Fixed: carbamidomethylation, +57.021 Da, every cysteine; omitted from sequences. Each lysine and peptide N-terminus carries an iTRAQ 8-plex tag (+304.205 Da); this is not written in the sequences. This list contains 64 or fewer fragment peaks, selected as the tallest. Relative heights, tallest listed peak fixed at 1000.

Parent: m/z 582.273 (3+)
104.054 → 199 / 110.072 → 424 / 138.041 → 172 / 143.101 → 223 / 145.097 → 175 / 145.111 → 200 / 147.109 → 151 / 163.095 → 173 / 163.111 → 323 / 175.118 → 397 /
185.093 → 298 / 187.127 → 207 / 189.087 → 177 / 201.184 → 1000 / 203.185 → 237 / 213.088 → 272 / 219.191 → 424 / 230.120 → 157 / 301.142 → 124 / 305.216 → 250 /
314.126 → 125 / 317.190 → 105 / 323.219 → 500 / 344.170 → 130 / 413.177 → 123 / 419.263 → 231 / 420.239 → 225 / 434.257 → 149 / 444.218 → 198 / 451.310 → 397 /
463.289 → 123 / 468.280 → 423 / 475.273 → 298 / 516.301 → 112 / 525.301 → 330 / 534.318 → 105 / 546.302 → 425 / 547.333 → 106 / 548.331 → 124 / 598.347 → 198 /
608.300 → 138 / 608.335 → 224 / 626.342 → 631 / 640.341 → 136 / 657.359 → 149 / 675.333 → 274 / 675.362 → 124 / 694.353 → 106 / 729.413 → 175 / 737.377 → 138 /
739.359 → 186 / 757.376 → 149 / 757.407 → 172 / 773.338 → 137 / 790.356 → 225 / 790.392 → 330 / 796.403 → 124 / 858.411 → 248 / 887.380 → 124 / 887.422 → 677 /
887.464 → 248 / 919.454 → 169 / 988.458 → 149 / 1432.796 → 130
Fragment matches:
175.118 → y1 +R
317.190 → y3 +AA
546.302 → y6 +ASA
675.333 → y7 +E
790.356 → y8 +D
887.422 → y9 +P
444.218 → y9^2
988.458 → y10 +T
468.280 → b1 +Y
525.301 → b2 +G
626.342 → b3 +T
757.376 → b4 +M
773.338 → y8-NH3
608.335 → b3-H2O
739.359 → b4-H2O
598.347 → a3
104.054 → immonium M
Match: YGTMTPDEASAAAR (firm, 99%)
Monoisotopic mass: 1743.8405 Da
Intensity explained: 32%
Precursor neutral mass: 1743.797 Da
Order not fixed by the main ion series: A9-A11

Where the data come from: Biological source: Arachis hypogaea. The sample: run type: fraction series; material: shell; extract: high-pH reversed-phase peptide fraction; itraq channels: mixed treatment conditions. For digestion, trypsin was used. Recorded on TripleTOF 5600.